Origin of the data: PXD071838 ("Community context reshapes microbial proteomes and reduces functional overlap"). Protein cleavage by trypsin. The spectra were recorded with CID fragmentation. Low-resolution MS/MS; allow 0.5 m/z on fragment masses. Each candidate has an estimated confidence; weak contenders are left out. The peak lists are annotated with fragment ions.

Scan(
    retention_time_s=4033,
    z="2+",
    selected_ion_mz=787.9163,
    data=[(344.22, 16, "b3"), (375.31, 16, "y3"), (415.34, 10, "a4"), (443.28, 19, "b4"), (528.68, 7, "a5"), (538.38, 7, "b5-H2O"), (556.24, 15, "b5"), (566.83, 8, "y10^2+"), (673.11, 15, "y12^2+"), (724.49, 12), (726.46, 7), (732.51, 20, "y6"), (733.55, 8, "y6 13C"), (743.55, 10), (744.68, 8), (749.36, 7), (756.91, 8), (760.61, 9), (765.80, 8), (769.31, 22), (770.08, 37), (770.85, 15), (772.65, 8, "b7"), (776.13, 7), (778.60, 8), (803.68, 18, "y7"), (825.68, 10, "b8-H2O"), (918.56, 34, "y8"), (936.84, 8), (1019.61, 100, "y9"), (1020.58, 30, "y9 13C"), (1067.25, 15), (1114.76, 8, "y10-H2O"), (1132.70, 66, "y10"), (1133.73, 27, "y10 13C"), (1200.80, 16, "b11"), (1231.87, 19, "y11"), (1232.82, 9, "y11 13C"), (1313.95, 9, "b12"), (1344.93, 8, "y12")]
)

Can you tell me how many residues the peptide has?
A total of 14 residues.

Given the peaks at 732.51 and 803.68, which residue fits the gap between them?
With a residue mass of 71.04, alanine (A) matches the gap of 71.17.

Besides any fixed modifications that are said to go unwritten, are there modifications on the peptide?
No, none to report.

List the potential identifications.
TELVITDADELISR, secure

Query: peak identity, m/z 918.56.
The signal at m/z 918.56 corresponds to y8, namely the last 8 residues (DADELISR), charge 1+.

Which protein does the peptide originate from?
Glycosyl hydrolase family 67 N-terminus (SAMN02745229_03857, A0A1M6F6W8, Butyrivibrio fibrisolvens), residues 142 to 155.

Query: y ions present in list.
y3, y6, y7, y8, y9, y10, y11 and y12.